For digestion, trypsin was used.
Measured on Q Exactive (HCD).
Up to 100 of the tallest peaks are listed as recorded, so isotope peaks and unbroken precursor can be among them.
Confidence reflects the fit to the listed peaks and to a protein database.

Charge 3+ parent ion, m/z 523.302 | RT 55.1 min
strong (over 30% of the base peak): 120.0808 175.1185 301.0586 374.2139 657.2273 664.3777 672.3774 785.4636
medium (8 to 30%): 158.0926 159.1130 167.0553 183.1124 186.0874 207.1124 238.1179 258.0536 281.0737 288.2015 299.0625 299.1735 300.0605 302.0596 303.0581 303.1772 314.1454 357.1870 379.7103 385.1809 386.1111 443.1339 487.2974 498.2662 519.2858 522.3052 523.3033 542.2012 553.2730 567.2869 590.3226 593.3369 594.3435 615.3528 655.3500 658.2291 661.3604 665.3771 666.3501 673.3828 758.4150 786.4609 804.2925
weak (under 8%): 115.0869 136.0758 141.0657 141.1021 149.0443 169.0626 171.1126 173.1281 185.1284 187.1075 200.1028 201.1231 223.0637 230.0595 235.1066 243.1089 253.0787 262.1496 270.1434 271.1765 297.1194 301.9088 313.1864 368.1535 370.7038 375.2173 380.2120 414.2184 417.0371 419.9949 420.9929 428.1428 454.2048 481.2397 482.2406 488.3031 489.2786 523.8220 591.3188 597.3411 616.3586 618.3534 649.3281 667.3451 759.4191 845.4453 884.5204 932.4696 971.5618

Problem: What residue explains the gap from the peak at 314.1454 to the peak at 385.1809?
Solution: gap=71.0355; residue=alanine (A); residue mass=71.0371

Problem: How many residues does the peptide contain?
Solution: Its length is 15 residues.

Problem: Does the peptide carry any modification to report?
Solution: No, none to report.

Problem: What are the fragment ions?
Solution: y1 +R (175.1185), y2 +Q (303.1772), y3 +A (374.2139), y4 +I (487.2974), y5 +Q (615.3528), y6 +G (672.3774), y7 +L (785.4636), y9 +SV (971.5618), b2 +AN (186.0874), b3 +Q (314.1454), b4 +A (385.1809), b5 +L (498.2662), y3-17 (357.1870), y6-17 (655.3500), b2-17 (169.0626), b3-17 (297.1194), b4-17 (368.1535), b5-17 (481.2397), b7-18 (666.3501), b7-17 (667.3451), a2 (158.0926), parent^3 (523.3033), internal-LGQ (299.1735), internal-QAL (313.1864), y3 isotope (375.2173), y4 isotope (488.3031), y5 isotope (616.3586), y6 isotope (673.3828), y7 isotope (786.4609)

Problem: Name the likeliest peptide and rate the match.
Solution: ANQALVSVLGQIAQR, firm, 99%